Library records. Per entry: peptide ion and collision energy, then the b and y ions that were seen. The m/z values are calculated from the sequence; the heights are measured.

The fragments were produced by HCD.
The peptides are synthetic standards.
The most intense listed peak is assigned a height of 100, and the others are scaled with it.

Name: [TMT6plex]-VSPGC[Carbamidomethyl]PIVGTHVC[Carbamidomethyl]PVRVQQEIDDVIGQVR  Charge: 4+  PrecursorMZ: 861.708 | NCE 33
175.119	12	y1
329.239	19	b1
416.271	19	b2
459.267	6	y4
570.345	19	b4
667.858	44	b11++
671.420	25	y6
717.392	19	b12++
730.376	100	b5
749.727	31	y19+++
783.409	12	y20+++
786.447	25	y7
797.408	12	b13++
802.417	19	y21+++
810.758	12	b20+++
835.439	25	y22+++
886.795	12	b22+++
901.474	12	y8
905.485	25	y24+++
925.137	19	b23+++
926.008	25	y16++
940.512	38	b7
958.160	6	b24+++
958.829	12	y25+++
1006.023	81	y17++
1010.187	12	y27+++
1014.558	6	y9
1055.557	44	y18++
1096.602	12	b9
1124.087	25	y19++
1174.611	12	y20++
1197.650	12	b10
1203.121	62	y21++
1252.656	25	y22++
1357.724	6	y24++

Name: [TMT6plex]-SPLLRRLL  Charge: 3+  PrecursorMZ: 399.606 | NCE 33
132.102	9	y1
245.186	3	y2
279.198	3	y4++
317.202	100	b1
335.740	4	y5++
398.766	10	b5++
401.287	12	y3
414.255	7	b2
440.808	19	y7++
476.816	8	b6++
527.339	50	b3
557.388	1	y4
640.423	3	b4

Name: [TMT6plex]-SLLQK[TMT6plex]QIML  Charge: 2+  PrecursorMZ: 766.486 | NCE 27
317.202	6	b1
430.286	9	b2
504.285	1	y4
514.847	12	b5++
543.370	11	b3
578.876	31	b6++
635.418	98	b7++
671.429	7	b4
700.939	100	b8++
861.543	5	y5
989.602	7	y6
1028.687	2	b5
1102.686	5	y7
1215.770	4	y8

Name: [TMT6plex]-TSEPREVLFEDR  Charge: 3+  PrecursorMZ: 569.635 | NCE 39
175.119	57	y1
290.146	32	y2
331.218	8	b1
400.727	8	b5++
418.250	19	b2
419.188	4	y3
465.248	8	b6++
514.782	6	b7++
532.280	2	y8++
547.292	68	b3
566.257	13	y4
571.324	11	b8++
580.807	100	y9++
644.859	8	b9++
679.341	15	y5
688.844	2	y11++
709.380	10	b10++
766.893	14	b11++
778.409	10	y6
907.452	11	y7

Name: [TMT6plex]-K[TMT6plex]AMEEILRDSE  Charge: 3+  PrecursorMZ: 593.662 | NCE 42
148.060	13	y1
235.092	6	y2
294.218	21	b1++
329.736	15	b2++
395.257	14	b3++
459.778	34	b4++
506.221	6	y4
524.299	100	b5++
580.841	26	b6++
587.428	5	b1
619.305	6	y5
637.383	9	b7++
732.389	13	y6
816.463	1	b10++
861.431	11	y7
918.548	2	b4
990.474	5	y8
1047.591	6	b5
1121.514	4	y9
1160.675	2	b6
1192.551	9	y10

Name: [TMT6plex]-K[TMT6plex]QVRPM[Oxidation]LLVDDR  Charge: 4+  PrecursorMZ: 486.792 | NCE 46
175.119	72	y1
290.146	100	y2
294.218	8	b1++
324.224	4	b4+++
356.574	2	b5+++
358.247	29	b2++
405.173	9	y3
407.781	17	b3++
485.832	3	b4++
504.241	12	y4
534.358	1	b5++
587.428	2	b1
617.325	10	y5
664.418	1	b7++
715.487	2	b2
730.409	5	y6

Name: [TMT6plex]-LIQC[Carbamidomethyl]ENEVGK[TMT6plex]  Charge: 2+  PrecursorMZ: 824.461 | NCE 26
343.254	90	b1
376.276	23	y1
433.297	80	y2
456.338	100	b2
532.366	53	y3
584.397	51	b3
653.337	5	y9++
661.408	18	y4
744.428	15	b4
775.451	30	y5
873.470	26	b5
904.494	23	y6
987.513	10	b6
1064.524	49	y7
1116.556	49	b7
1192.583	84	y8
1215.624	49	b8
1272.646	11	b9
1305.667	66	y9

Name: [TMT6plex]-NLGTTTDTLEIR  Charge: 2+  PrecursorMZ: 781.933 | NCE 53
175.119	100	y1
288.203	54	y2
344.213	99	b1
417.246	3	y3
457.297	21	b2
514.319	27	b3
530.330	2	y4
615.366	11	b4
631.377	6	y5
716.414	4	b5
932.489	5	b7

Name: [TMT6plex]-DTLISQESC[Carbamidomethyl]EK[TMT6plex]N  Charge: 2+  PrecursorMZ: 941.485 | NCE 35
345.197	78	b1
446.245	76	b2
490.319	30	y2
559.329	100	b3
619.361	10	y3
672.413	51	b4
759.445	16	b5
779.392	8	y4
866.424	20	y5
875.458	16	b11++
887.504	10	b6
995.467	10	y6
1016.546	13	b7
1103.578	5	b8
1123.525	5	y7
1210.557	26	y8
1263.609	2	b9
1323.641	9	y9
1392.651	5	b10
1436.725	3	y10
1537.773	4	y11